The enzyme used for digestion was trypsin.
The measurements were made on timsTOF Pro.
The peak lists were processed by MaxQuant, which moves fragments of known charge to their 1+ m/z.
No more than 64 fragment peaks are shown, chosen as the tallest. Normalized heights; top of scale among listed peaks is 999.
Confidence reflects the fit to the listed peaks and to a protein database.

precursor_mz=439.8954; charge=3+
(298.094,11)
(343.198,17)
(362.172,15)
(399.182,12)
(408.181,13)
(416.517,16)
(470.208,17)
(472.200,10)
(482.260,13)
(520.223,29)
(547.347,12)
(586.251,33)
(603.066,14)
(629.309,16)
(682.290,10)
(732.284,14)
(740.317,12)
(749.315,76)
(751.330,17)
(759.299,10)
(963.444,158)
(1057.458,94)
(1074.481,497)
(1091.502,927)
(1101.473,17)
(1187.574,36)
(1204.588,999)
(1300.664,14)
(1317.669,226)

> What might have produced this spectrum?
ILQK(hib)YNHC(cam)R
Confidence: good, 90%

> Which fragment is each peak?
[(1204.588, "y8"), (1091.502, "y7"), (1074.481, "y7-NH3"), (1317.669, "precursor"), (963.444, "y6"), (749.315, "y5"), (586.251, "y4"), (343.198, "QK(hib) internal"), (732.284, "y5-NH3"), (298.094, "HC(cam) internal")]

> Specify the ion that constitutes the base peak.
The peak at m/z 1204.588 belongs to y8, i.e. the last 8 residues (LQKYNHCR), charge 1+.

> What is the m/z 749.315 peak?
Assignment for m/z 749.315: y5, i.e. the last 5 residues (YNHCR), charge 1+.

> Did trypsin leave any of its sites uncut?
Zero missed sites.

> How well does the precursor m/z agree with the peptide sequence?
The theoretical m/z is 439.8959, which gives an error of -1.2 ppm.